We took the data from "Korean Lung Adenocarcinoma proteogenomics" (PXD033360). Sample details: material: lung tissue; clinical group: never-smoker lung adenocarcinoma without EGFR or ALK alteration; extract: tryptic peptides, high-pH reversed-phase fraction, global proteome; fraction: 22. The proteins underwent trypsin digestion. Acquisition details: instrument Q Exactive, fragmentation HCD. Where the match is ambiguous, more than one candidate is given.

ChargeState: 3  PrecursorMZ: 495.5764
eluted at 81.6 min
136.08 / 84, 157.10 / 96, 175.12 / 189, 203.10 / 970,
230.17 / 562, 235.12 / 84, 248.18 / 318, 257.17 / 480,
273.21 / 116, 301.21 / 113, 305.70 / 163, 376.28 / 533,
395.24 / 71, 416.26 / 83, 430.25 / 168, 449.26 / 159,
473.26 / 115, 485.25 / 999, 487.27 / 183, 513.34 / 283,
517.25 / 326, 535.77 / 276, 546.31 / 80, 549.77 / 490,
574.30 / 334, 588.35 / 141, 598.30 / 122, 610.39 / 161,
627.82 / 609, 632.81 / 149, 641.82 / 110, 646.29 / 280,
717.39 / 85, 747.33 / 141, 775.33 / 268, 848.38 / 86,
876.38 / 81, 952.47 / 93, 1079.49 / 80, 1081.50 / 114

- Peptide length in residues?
  Peptide length = 13 residues.

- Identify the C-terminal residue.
  Residue: serine (S).

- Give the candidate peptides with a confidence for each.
  [TMT6plex]-AEGPGRGDEPSPS [0.99]

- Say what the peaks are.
  203.10	y2
301.21	b1
430.25	b2
487.27	b3
485.25	b8++
549.77	b9++
598.30	b10++
641.82	b11++
952.47	b8-NH3
1081.50	b9-NH3
632.81	b11-H2O++
273.21	a1
230.17	tag ion

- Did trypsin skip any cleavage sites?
  No cut occurred after R6, so the count is 1.

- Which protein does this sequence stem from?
  ATPase family AAA domain-containing protein 3A (ATAD3A, Q9NVI7), residues 574 to 586.

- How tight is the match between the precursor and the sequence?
  That is an error of -2.2 ppm, since the calculated m/z is 495.5775.